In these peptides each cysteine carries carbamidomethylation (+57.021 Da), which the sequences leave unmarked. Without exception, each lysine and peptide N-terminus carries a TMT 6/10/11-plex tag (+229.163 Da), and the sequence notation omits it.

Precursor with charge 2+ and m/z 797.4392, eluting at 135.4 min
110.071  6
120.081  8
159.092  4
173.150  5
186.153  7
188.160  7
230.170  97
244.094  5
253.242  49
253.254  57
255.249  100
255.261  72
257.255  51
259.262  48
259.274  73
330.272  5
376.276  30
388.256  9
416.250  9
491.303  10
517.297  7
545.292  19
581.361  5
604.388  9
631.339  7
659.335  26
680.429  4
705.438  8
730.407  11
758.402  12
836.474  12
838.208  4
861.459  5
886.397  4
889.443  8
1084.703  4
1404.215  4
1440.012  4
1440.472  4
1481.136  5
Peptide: WENVMTIDK [0.80]; or WENVMTLDK [0.20]
The I/L forms fit the peaks equally well.
Observed mass: 1592.864 Da
Assignments (first sequence): 159.092 -> immonium W | 230.170 -> tag ion | 376.276 -> y1 | 388.256 -> a1 | 416.250 -> b1 | 491.303 -> y2 | 517.297 -> a2 | 545.292 -> b2 | 604.388 -> y3 | 631.339 -> a3 | 659.335 -> b3 | 705.438 -> y4 | 730.407 -> a4 | 758.402 -> b4 | 836.474 -> y5 | 889.443 -> b5

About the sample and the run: The sample comes from Mytilus galloprovincialis. Experimental condition: material: oocytes; multiplexed conditions: seawater control, DMSO 1.5 M, ethylene glycol 1.5 M, each cryoprotectant with flash freezing or monitored slow freezing; fraction: 6. Proteins were subjected to digestion with trypsin. Recorded on LTQ Orbitrap Elite.